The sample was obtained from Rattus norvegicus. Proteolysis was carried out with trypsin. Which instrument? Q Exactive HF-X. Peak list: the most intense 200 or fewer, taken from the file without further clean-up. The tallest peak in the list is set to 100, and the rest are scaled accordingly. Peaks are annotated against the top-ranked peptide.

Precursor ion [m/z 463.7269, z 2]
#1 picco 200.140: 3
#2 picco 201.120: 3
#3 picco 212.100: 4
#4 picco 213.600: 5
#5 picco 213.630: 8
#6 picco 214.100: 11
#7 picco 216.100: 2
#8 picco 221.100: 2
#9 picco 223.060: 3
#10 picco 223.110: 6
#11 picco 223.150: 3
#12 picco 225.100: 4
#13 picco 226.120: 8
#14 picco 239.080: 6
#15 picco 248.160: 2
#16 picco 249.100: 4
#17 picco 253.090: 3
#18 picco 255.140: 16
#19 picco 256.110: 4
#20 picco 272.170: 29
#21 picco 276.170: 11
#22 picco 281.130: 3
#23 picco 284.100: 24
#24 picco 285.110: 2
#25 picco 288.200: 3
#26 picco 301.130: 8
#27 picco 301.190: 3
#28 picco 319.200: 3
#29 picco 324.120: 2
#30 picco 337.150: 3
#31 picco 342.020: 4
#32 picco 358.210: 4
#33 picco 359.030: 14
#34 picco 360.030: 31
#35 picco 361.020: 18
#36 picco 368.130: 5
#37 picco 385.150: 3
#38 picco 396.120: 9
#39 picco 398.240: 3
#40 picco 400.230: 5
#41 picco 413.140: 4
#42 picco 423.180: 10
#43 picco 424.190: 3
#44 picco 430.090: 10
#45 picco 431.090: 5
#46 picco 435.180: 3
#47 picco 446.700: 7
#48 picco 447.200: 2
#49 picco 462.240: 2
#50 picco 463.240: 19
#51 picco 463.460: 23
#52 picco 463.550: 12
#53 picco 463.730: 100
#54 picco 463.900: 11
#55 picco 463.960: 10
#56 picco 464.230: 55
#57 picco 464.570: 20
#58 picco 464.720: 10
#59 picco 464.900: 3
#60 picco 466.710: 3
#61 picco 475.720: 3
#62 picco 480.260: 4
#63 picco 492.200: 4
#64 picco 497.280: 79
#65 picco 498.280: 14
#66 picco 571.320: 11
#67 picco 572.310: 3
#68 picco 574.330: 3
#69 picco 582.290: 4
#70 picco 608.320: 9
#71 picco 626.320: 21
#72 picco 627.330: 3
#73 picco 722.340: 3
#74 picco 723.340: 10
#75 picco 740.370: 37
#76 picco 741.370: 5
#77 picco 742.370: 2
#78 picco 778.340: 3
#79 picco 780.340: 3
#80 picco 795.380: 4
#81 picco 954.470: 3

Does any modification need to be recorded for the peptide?
No, there is none to report.

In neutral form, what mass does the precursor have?
925.439 Da, where the mass equals 2 times (m/z − 1.00728).

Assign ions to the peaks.
ion	m/z
y2 +PR	272.17
y3 +Q	400.23
y4 +P	497.28
y5 +E	626.32
y6 +N	740.37
b2 +WN	301.13
y2-NH3	255.14
y4-NH3	480.26
y5-H2O	608.32
y6-NH3	723.34
b2-NH3	284.10
b3-NH3	413.14
internal-PQ	226.12
y4+i	498.28
y6+i	741.37
y6+2i	742.37

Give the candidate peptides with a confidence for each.
WNEPQPR (prob. 99%)

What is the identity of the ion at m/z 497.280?
m/z 497.280 = y4; the last 4 residues (PQPR), charge 1+.